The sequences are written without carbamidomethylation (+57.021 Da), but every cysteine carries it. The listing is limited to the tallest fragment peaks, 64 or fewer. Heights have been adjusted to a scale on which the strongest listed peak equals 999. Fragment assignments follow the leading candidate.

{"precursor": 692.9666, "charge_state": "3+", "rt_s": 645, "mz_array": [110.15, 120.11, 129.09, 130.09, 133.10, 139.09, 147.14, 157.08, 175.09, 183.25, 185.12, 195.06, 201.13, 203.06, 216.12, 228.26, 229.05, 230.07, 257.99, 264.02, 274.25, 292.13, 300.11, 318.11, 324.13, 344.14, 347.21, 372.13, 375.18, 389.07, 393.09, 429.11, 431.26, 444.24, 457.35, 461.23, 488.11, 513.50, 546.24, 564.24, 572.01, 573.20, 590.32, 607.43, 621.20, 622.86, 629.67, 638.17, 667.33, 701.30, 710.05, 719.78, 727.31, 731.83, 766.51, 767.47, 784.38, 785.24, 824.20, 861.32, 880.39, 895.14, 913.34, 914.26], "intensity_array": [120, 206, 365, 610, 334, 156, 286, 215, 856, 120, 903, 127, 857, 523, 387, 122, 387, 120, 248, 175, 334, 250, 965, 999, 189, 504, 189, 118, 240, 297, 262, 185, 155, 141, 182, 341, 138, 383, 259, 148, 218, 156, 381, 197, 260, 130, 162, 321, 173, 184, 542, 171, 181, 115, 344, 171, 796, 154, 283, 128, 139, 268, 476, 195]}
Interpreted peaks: y1 147.14 | y3 347.21 | y4 461.23 | y5 590.32 | y6 727.31 | y7 784.38 | y8 913.34 | y8++ 457.35 | y10++ 564.24 | y11++ 629.67 | y12++ 710.05 | y13++ 766.51 | y14++ 824.20 | y15++ 880.39 | b2 203.06 | b3 318.11 | b4 431.26 | b5 546.24 | y1-H2O 129.09 | y4-NH3 444.24 | b3-H2O 300.11 | a2 175.09 | immonium H 110.15 | y7 isotope 785.24 | y8 isotope 914.26
Best hit: DSDLDICMTLEGHENAEK (99%)
Modifications: only the fixed ones
Elemental formula: C83H133N23O35S2
Share of listed intensity explained: 47%
Order not shown by the fragments: D1-S2, T9-L10, A16-E17

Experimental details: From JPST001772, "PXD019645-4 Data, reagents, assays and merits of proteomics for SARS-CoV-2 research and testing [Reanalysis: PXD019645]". Proteolytic enzyme: trypsin. Mass spectrometer used: Orbitrap Fusion Lumos. Low-resolution MS/MS; allow 0.5 m/z on fragment masses.